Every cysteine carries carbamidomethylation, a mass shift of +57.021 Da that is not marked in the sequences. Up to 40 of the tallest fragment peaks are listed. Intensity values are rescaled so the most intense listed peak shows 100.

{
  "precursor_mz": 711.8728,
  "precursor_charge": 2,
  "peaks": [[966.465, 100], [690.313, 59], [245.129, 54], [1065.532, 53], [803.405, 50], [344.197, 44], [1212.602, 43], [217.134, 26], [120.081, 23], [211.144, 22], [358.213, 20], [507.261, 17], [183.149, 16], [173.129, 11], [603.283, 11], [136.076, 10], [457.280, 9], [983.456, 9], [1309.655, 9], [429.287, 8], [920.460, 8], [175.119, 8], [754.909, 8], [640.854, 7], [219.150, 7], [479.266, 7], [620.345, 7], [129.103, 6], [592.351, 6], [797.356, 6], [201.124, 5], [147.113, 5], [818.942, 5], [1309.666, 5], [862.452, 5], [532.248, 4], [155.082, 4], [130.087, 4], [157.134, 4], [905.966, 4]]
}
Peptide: IPFVYISANS[+27.9949]GAR
Estimated probability: 0.85
Molecular formula: C65H99N17O19 | Mass error: +0.5 ppm | Share of listed intensity explained: 87% | Cleavages seen: 9 of 12 | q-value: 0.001 | Observed mass: 1421.731 Da
Ion assignments: 120.081 [imm. F], 136.076 [imm. Y], 173.129 [internal IS-CO], 175.119 [y1], 183.149 [a2], 201.124 [internal IS], 211.144 [b2], 217.134 [internal PF-CO], 245.129 [internal PF], 344.197 [internal PFV], 358.213 [b3], 429.287 [a4], 457.280 [b4], 507.261 [internal PFVY], 532.248 [y5], 592.351 [a5], 603.283 [y6], 620.345 [b5], 690.313 [y7], 803.405 [y8], 966.465 [y9], 1065.532 [y10], 1212.602 [y11], 1309.655 [y12]

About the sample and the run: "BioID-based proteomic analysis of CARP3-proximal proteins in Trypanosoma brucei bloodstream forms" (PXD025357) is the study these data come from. The sample derives from Trypanosoma brucei. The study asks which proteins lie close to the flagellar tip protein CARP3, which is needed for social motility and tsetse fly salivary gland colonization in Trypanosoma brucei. BioID streptavidin enrichment; short SDS-PAGE single band, reduction, alkylation, in-gel trypsin digest; nanoLC C18 108 min gradient on Q Exactive, positive mode, top-12 data-dependent HCD. Recorded for this sample: material: cells; time: bloodstream form. enzyme=trypsin. Recorded on Q Exactive. The software merged each recognised isotope cluster into one peak at charge 1.